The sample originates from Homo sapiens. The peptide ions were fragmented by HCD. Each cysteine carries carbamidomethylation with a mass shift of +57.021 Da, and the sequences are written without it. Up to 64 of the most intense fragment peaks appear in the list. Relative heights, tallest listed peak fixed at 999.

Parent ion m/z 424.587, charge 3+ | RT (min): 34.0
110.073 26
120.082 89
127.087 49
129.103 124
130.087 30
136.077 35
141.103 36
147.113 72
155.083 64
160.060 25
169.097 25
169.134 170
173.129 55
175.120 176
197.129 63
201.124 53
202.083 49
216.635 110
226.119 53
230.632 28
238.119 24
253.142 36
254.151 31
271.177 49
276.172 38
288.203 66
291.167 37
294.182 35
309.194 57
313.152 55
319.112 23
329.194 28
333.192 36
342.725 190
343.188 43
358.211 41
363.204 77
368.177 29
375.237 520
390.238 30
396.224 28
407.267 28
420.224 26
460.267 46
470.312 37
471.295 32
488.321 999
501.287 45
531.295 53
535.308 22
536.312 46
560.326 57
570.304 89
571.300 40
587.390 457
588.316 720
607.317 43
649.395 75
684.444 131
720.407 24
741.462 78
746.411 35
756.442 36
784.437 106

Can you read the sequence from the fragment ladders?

The precursor at m/z 424.587 with charge 3+ has a neutral mass of 1270.739 Da.

With water plus a proton (19.018) as the starting point, the y ladder from the C-terminus reads:
y1 175.120: +156.102 = R
y2 288.203: +113.083 = L/I
y3 375.237: +87.034 = S
y4 488.321: +113.084 = L/I
y5 587.390: +99.069 = V
y6 684.444: +97.054 = P
y7 741.462: +57.018 = G
From the last y ion up to MH+: 530.28 = a stretch of undetermined residues

Take a proton (1.007) as the start and read the b series from the N-terminus:
b2 276.172: +275.165 = perhaps F + K (order unknown)
b3 363.204: +87.032 = S
b5 531.295: +168.091 = perhaps A + P (order unknown)
b6 588.316: +57.021 = G
b8 784.437: +196.121 = perhaps P + V (order unknown)

Sequence with mass gaps: <275.165>S<168.091>GPVLSLR. L = Leu or Ile.

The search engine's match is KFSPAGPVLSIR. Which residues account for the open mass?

KF accounts for the 275.165 gap (calc. 275.163).
PA accounts for the 168.091 gap (calc. 168.090).
Calculated mass 1270.740 Da; observed 1270.739 Da.

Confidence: confident, 99%
What each peak is:
| m/z | ion |
|---|---|
| 120.082 | imm. F |
| 127.087 | internal GP-28 |
| 141.103 | internal PA-28 |
| 155.083 | internal GP |
| 169.097 | internal PA |
| 169.134 | internal PV-28 |
| 173.129 | internal LS-28 |
| 175.120 | y1 |
| 197.129 | internal PV |
| 201.124 | internal LS |
| 226.119 | internal PAG |
| 230.632 | b4^2 |
| 254.151 | internal GPV |
| 271.177 | y2-17 |
| 276.172 | b2 |
| 288.203 | y2 |
| 313.152 | internal SPAG |
| 342.725 | y6^2 |
| 343.188 | b7^2 |
| 358.211 | y3-17 |
| 363.204 | b3 |
| 375.237 | y3 |
| 470.312 | y4-18 |
| 471.295 | y4-17 |
| 488.321 | y4 |
| 531.295 | b5 |
| 570.304 | b6-18 |
| 587.390 | y5 |
| 588.316 | b6 |
| 684.444 | y6 |
| 741.462 | y7 |
| 756.442 | a8 |
| 784.437 | b8 |